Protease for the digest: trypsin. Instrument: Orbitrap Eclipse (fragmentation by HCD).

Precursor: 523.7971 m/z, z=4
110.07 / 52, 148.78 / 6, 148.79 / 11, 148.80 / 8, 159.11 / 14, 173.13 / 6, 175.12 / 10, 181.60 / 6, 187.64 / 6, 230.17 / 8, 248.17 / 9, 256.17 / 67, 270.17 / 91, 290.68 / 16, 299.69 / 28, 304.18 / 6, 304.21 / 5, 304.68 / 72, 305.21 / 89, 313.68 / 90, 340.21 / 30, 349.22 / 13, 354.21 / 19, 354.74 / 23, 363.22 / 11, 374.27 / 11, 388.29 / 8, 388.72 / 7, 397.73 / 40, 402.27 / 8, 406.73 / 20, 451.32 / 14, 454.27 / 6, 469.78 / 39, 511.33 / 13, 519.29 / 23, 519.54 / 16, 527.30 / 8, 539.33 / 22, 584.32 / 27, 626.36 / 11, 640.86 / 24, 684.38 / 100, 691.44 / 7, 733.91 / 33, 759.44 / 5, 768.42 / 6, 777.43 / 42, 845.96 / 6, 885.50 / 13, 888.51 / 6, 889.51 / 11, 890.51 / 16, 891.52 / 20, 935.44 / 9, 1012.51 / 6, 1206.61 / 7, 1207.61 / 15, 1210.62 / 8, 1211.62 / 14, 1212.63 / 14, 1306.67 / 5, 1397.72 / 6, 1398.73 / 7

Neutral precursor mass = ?
It is 2091.159 Da, since (m/z − 1.00728) × 4 gives that value.

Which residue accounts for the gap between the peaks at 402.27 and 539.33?
Subtraction gives 137.06, which matches the residue mass of histidine (H) (137.06).

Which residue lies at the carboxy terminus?
K = lysine.

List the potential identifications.
[TMTpro]-PHSVSLNDTETRK[TMTpro]
Est. probability: 0.99

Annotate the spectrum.
mz,ion
110.07,imm H
270.17,b2++
304.21,y2++
304.68,b3-H2O++
305.21,whole tag
313.68,b3++
354.21,b4-H2O++
354.74,y3++
363.22,b4++
374.27,a1
397.73,b5-H2O++
402.27,b1
406.73,b5++
451.32,y1
454.27,b6-H2O++
469.78,y5++
511.33,a2
519.29,precursor-H2O++++
519.54,precursor-NH3++++
527.30,y6++
539.33,b2
584.32,y7++
626.36,b3
640.86,y8++
684.38,y9++
691.44,y3-NH3
733.91,y10++
768.42,y11-H2O++
777.43,y11++
845.96,y12++

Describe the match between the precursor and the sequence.
Theoretical m/z 523.7965; mass error +1.1 ppm.

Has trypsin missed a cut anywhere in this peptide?
Yes: after R12 (1 in all).

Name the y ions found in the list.
y1, y2, y3, y5, y6, y7, y8, y9, y10, y11 and y12.

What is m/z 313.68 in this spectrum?
The signal at m/z 313.68 corresponds to b3++, namely the first 3 residues (PHS), charge 2+.